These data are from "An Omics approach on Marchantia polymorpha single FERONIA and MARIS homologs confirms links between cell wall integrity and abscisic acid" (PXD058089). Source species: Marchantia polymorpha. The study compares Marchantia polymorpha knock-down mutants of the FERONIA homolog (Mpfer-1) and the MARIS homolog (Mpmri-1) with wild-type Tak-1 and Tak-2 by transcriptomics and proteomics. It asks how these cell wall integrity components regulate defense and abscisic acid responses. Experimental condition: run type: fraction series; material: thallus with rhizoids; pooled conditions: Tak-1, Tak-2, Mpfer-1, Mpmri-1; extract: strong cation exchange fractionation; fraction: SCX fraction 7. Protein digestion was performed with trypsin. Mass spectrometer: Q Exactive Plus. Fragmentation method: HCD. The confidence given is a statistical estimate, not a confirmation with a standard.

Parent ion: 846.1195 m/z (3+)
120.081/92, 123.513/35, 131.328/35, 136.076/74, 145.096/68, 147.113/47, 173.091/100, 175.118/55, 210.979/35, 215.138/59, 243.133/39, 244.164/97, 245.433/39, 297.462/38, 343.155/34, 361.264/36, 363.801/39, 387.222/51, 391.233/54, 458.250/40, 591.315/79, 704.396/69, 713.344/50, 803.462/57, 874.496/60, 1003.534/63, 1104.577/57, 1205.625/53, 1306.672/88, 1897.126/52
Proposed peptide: TALTDAASVSSLLTTTEAVIAEFPK
Estimated confidence: 0.99
Could also be: none
PTMs: none
Elemental formula: C112H186N26O40
Matched intensity: 67%
Bonds covered: 13 of 24
Order not shown by the fragments: T1-A2, L3-T4, D5-L13, A21-E22
Fragment assignments:
  120.081 imm(F)
  145.096 a2
  147.113 y1
  173.091 b2
  215.138 internal LT
  244.164 y2
  387.222 b4
  391.233 y3
  591.315 y5
  704.396 y6
  713.344 b8-18
  803.462 y7
  874.496 y8
  1003.534 y9
  1104.577 y10
  1205.625 y11
  1306.672 y12